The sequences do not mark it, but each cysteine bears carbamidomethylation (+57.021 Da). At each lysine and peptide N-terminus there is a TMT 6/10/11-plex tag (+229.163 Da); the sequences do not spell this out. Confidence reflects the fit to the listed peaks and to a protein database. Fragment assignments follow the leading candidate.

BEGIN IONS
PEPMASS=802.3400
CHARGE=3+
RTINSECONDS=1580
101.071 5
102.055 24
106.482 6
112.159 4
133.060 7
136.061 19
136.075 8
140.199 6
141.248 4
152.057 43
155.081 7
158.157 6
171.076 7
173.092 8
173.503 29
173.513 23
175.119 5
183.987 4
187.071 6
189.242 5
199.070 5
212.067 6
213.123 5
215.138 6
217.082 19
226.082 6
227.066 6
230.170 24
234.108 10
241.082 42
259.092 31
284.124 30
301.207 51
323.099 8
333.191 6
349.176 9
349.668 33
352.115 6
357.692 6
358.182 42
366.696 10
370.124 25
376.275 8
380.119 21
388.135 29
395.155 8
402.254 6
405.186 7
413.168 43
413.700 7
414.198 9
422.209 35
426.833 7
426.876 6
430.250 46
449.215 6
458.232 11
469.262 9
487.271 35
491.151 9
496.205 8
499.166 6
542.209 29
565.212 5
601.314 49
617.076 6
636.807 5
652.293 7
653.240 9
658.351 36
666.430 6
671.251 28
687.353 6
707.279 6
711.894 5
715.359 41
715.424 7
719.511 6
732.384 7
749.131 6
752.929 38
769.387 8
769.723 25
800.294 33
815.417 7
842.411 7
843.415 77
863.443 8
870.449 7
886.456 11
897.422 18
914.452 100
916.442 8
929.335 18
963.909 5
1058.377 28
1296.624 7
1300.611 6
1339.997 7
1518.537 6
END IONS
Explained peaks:
ion	m/z
y1	133.060
y2	234.108
b1	301.207
b2	430.250
b3	487.271
b4	601.314
b5	715.359
b6	843.415
b7	914.452
y2-NH3	217.082
b3-H2O	469.262
b7-NH3	897.422
a2	402.254
a6	815.417
a7	886.456
PGE internal	284.124
EEE-H2O internal	370.124
EEE internal	388.135
PGEE internal	413.168
PGEEE internal	542.209
PGEEEE internal	671.251
immonium Q	101.071
immonium E	102.055
whole tag	230.170
Likeliest peptide: AEGNNQAPGEEEEEEEEATN (0.90)
Elemental formula: C92[13C]4H146N25[15N]O46
Monoisotopic mass: 2403.9989 Da
Cleavages seen: 9 of 19
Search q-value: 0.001

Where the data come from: The sample is from Homo sapiens. Sample details: material: pituitary tumour tissue; clinical group: non-functioning pituitary tumour; extract: TiO2 phosphopeptide enrichment; tmt channels: non-invasive/non-recurrent (126), invasive (127, 129), recurrent (130); fraction: bRPLC fraction 6. The sample was digested using trypsin. Instrument: LTQ Orbitrap (fragmentation by HCD).